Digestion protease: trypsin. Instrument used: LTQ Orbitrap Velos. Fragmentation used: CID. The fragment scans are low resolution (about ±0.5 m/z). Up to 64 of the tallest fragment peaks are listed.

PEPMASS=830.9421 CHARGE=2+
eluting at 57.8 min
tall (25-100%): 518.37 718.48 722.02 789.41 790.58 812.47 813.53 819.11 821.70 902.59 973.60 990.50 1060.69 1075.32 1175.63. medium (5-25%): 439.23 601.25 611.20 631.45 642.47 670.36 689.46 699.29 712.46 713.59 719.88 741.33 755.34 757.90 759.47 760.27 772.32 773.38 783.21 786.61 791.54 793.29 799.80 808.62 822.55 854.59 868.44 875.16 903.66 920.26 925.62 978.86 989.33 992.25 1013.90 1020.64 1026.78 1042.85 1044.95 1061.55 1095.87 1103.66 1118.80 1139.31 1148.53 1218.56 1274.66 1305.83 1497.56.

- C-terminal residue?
  K (lysine).

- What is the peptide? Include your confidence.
  #1 LEGSVDSAIASLNGSIK [very strong, 99%]

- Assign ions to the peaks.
  518.37 y5; 631.45 y6; 718.48 y7; 789.41 y8; 902.59 y9; 973.60 y10; 1060.69 y11; 1175.63 y12; 1274.66 y13; 601.25 b6; 759.47 b8; 670.36 b7-H2O; 741.33 b8-H2O; 821.70 p-H2O++; 790.58 y8 M+1; 903.66 y9 M+1; 1061.55 y11 M+1

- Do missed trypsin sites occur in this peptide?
  No missed sites.

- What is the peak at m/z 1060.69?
  m/z 1060.69 is assigned as y11, that is, the last 11 residues (SAIASLNGSIK), charge 1+.